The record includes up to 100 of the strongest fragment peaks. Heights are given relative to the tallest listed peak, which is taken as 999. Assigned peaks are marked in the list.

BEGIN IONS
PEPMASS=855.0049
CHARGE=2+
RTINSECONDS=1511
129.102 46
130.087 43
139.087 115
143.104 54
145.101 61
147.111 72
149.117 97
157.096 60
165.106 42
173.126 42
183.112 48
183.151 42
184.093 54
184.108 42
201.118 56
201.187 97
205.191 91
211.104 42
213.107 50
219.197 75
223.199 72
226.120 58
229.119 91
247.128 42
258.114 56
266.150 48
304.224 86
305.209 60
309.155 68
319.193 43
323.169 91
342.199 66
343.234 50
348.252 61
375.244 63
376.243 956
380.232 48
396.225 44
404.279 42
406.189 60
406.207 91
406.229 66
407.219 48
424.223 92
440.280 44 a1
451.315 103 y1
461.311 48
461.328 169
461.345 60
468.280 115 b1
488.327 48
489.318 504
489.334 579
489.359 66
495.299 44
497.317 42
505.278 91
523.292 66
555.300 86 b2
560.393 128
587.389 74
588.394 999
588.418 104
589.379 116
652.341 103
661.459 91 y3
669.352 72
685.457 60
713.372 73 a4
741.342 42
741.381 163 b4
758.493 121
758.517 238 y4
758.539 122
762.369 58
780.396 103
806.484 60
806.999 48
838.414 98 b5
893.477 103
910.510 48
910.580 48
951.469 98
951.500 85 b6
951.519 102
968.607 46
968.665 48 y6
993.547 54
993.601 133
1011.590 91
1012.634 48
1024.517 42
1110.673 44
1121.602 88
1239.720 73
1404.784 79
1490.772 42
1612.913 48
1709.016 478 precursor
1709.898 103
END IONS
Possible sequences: {"[iTRAQ8plex]-YSGEPIPPIK[iTRAQ8plex]": "90%"}
Mods: an iTRAQ 8-plex tag on the N-terminus and an iTRAQ 8-plex tag on K10
Monoisotopic mass: 1708.0021 Da
Error: -4.0 ppm
Explained intensity: 15%
Backbone bonds with an ion: 7 of 9
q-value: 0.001
From protein: Aminotransferase (TEU_00615, A0A097QR52)
Position in protein: 231-240
Taxon: Thermococcus eurythermalis
Observed mass: 1707.995 Da
Order not fixed by the main ion series: G3-E4, P8-I9

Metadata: Sample organism: Thermococcus eurythermalis. Experimental condition: strain: A501; material: cells; medium: Thermococcales rich medium; time: mid-exponential phase; mixed conditions: pH 4, pH 7 (control), pH 9; genome: CP008887-CP008888. Peptides were produced with trypsin as the protease. The experiment used TripleTOF 5600 as its mass spectrometer.